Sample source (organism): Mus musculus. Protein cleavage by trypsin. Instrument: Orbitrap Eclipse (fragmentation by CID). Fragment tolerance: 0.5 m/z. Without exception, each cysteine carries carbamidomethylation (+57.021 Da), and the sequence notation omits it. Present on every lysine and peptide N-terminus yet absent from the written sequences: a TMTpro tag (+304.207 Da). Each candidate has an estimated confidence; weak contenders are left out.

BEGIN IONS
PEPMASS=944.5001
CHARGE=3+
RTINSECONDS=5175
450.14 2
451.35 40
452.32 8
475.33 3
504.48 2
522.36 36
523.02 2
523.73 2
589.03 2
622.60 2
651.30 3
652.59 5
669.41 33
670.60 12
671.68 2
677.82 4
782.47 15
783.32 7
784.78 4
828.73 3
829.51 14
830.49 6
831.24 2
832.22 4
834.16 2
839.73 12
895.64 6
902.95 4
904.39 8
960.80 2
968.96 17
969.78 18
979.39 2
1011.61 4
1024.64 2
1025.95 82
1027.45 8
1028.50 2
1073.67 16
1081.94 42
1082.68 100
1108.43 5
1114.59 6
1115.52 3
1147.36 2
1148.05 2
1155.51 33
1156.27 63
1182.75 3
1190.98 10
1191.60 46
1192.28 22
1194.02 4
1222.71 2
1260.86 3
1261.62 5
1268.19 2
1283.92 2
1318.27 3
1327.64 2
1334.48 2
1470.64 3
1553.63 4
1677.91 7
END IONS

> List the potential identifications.
FETFPTSFSNDVMEIIFAK
Confidence in the match: near certain, 99%
Also possible: -

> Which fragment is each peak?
[(451.35, "y1"), (452.32, "b1"), (522.36, "y2"), (669.41, "y3"), (670.60, "y3 isotope"), (782.47, "y4"), (783.32, "y4 isotope"), (829.51, "b4"), (830.49, "b4 isotope"), (895.64, "y5"), (902.95, "y13++"), (904.39, "b13++"), (968.96, "b14++"), (1024.64, "y6"), (1025.95, "b15++"), (1027.45, "b6"), (1028.50, "b6 isotope"), (1081.94, "b16++"), (1114.59, "b7"), (1115.52, "b7 isotope"), (1155.51, "b17++ or y7"), (1190.98, "b18++ or y18++"), (1261.62, "b8")]

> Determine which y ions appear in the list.
y1, y2, y3, y4, y5, y6 and y13.

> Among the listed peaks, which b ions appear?
b1, b4, b6, b7, b8, b13, b14, b15 and b16.